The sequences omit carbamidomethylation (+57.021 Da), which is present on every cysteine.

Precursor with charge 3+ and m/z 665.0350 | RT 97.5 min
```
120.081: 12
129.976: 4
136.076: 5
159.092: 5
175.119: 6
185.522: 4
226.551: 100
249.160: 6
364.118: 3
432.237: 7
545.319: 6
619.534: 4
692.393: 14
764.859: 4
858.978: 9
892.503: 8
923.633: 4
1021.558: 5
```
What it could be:
1. YILRPETVESLFIAWR [fairly confident]
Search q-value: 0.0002; Stretches of unproven order: Y1-I2, L3-V8, S10-L11, A14-W15
Ion assignments:
```
120.081: 12 imm. F
129.976: 4 ?
136.076: 5 imm. Y
159.092: 5 imm. W
175.119: 6 y1
185.522: 4 ?
226.551: 100 ?
249.160: 6 a2
364.118: 3 ?
432.237: 7 y3
545.319: 6 y4
619.534: 4 ?
692.393: 14 y5
764.859: 4 ?
858.978: 9 y14++
892.503: 8 y7
923.633: 4 ?
1021.558: 5 y8
```

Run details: Sample species: Fomitopsis pinicola. Protein digestion was performed with trypsin. The instrument was Orbitrap Exploris 480.